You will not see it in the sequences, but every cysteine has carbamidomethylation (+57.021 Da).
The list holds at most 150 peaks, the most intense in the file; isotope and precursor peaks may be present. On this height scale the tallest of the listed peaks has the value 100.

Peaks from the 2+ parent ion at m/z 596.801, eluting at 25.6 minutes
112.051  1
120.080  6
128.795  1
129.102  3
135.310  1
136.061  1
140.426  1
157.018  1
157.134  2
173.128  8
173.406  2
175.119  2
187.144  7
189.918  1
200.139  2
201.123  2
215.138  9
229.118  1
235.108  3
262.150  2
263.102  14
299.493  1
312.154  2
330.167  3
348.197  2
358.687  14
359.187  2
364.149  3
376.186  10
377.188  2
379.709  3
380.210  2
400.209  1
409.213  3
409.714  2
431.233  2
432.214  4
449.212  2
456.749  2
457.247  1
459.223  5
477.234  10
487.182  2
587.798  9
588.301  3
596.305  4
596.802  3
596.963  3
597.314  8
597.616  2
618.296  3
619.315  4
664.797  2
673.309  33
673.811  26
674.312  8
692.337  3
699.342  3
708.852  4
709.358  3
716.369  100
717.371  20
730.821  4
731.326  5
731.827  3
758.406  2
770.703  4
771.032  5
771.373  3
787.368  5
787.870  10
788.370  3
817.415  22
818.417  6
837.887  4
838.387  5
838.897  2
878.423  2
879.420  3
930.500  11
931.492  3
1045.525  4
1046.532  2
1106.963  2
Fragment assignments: y1+ 175.12; y2+ 262.15; y5+ 619.32; y6+ 716.37; y6++ 358.69; y7+ 817.42; y7++ 409.21; y8+ 930.50; y9+ 1045.53; b2+ 263.10; b3+ 376.19; b4+ 477.23; y6-NH3+ 699.34; y7-H2O++ 400.21; y8-H2O++ 456.75; b4-H2O+ 459.22; a2+ 235.11; precursor-H2O++ 587.80; precursor++ 596.80; int LT-CO 187.14; int DL-CO 201.12; int LT 215.14; int DL 229.12; int DLT-H2O 312.15; int DLT 330.17; imm F 120.08; y6++ isotope 359.19; b3+ isotope 377.19; y7++ isotope 409.71; y8-H2O++ isotope 457.25; precursor-H2O++ isotope 588.30; y6+ isotope 717.37; y7+ isotope 818.42; y9+ isotope 1046.53
Putative IDs:
* FDLTPTQQSR, probability 99%
Mods: none
Cleavages seen: 7 of 9
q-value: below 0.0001
From protein: Acetyltransferase Pat (FEAC_21050, A0A0D8FS62)
Position in protein: 170-179
Precursor neutral mass: 1191.587 Da

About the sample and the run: The sample originates from Ferrimicrobium acidiphilum DSM 19497. Sample details: strain: DSM 19497; material: cells. The enzyme used for digestion was trypsin. Precursors were fragmented using HCD; instrument: Orbitrap Fusion.